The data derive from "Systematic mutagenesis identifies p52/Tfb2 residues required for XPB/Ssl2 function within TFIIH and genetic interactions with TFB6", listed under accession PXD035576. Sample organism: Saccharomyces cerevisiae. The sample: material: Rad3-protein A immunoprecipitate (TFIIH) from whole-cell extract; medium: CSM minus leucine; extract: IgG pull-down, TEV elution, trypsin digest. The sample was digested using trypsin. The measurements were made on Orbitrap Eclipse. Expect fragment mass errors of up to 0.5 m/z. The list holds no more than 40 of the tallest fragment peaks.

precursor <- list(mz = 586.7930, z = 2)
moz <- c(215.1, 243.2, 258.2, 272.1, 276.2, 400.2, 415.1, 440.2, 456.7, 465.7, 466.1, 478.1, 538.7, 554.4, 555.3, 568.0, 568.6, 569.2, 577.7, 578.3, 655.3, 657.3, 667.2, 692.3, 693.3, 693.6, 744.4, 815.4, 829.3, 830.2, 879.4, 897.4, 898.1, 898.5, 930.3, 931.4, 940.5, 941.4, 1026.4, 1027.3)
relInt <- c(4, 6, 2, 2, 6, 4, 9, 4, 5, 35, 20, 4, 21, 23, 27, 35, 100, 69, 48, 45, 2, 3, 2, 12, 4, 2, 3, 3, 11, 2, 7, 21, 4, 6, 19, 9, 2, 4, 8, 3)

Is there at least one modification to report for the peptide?
No.

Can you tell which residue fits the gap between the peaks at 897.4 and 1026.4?
Difference 129.0, in line with glutamate (E) (residue mass 129.0).

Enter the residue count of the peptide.
10 residues in total.

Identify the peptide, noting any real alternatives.
LETHVSTEEK
Confidence: near certain, 99%
Other contenders: none close

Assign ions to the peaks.
| m/z | ion |
|---|---|
| 577.7 | precursor-H2O++ |
| 465.7 | y8++ |
| 897.4 | b8 |
| 930.3 | y8 |
| 692.3 | y6 |
| 829.3 | y7 |
| 415.1 | y7++ |
| 931.4 | y8 iso1 |
| 1026.4 | b9 |
| 879.4 | b8-H2O |
| 276.2 | y2 |
| 243.2 | b2 |
| 215.1 | a2 |
| 693.3 | y6 iso1 |
| 1027.3 | b9 iso1 |
| 830.2 | y7 iso1 |
| 258.2 | y2-H2O |
| 667.2 | b6 |

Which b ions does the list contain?
b2, b6, b8 and b9.